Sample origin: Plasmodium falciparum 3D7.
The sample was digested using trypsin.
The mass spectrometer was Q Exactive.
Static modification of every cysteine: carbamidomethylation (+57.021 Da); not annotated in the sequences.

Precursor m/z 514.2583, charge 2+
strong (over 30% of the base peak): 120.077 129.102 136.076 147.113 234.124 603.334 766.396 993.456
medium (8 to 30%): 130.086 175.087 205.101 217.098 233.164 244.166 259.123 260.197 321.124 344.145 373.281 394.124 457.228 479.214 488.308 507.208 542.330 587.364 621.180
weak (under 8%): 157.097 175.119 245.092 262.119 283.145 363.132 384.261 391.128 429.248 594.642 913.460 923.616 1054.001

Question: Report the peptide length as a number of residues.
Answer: 8 amino acid residues.

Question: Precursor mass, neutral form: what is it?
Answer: Take the m/z, subtract 1.00728, multiply what remains by 2, and you get 1026.502 Da.

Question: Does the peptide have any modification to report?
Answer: Negative.

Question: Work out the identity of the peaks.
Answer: y1-H2O (129.102); y1-NH3 (130.086); imm(Y) (136.076); y1 (147.113); a2 (234.124); b2-NH3 (245.092); y2 (260.197); b2 (262.119); int. DDL (344.145); y3 (373.281); int. YDD (394.124); int. DDLL (457.228); y4 (488.308); int. YDDL (507.208); y5 (603.334); y6 (766.396); y7 (913.460)

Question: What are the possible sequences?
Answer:
1. NFYDDLLK [very strong]

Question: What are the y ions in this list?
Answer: y1, y2, y3, y4, y5, y6 and y7.